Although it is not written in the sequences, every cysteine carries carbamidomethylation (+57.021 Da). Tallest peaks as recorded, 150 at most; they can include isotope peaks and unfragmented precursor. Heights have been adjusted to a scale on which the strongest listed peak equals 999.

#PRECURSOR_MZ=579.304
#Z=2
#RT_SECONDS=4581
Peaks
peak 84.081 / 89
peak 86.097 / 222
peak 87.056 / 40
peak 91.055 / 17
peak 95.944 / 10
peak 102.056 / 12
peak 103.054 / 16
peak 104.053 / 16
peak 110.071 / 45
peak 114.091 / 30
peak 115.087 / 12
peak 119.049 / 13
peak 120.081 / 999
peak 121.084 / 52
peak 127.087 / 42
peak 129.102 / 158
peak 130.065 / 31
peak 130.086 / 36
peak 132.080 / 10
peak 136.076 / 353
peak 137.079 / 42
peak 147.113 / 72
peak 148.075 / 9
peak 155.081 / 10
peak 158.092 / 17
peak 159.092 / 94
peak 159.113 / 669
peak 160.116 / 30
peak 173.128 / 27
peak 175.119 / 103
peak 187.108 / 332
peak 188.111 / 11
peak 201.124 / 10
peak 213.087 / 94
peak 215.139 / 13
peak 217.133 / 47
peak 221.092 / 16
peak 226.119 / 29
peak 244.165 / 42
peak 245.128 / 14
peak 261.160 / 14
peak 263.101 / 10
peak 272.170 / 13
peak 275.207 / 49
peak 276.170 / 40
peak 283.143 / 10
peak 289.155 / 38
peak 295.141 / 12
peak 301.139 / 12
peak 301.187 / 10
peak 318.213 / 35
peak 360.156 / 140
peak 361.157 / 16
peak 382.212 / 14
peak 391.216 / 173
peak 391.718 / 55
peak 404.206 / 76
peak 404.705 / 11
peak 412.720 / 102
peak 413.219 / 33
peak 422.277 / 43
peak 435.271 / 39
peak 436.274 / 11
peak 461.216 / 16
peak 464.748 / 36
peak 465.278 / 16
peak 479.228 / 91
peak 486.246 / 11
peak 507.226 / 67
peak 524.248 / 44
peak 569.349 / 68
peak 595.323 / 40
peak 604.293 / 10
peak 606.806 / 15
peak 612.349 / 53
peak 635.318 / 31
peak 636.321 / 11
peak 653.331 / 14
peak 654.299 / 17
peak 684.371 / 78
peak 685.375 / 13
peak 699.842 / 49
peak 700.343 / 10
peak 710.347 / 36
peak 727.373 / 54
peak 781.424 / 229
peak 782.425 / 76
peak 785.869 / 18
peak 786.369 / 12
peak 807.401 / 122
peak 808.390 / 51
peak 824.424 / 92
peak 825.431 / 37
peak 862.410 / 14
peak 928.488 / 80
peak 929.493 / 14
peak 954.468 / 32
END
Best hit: SVFPDFFK[Carbamyl]K
Assignment confidence: 65%
Close rivals: [Carbamyl]-SVFPDFFKK (10%)
The site of the modification is ambiguous.
Observed mass: 1156.593 Da
Identified fragments (best match):
  147.113 y1
  318.213 y2
  465.278 y3
  612.349 y4
  727.373 y5
  824.424 y6
  412.720 y6++
  486.246 y7++
  187.108 b2
  129.102 y1-H2O
  130.086 y1-NH3
  301.187 y2-NH3
  595.323 y4-NH3
  710.347 y5-NH3
  807.401 y6-NH3
  404.206 y6-NH3++
  954.468 y7-NH3
  159.113 a2
  213.087 int. PD
  217.133 int. FP-CO
  245.128 int. FP
  263.101 int. DF
  295.141 int. FF
  360.156 int. FPD
  507.226 int. FPDF
  84.081 imm(K-NH3)
  120.081 imm(F)
  121.084 imm(F) M+1
  160.116 a2 M+1
  188.111 b2 M+1
  361.157 int. FPD M+1
  404.705 y6-NH3++ M+1
  413.219 y6++ M+1
  825.431 y6 M+1

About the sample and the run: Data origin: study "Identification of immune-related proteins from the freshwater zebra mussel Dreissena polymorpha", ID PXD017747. The analysed material came from Dreissena polymorpha. Protein cleavage by trypsin. The mass spectrometer used for acquisition was Q Exactive HF.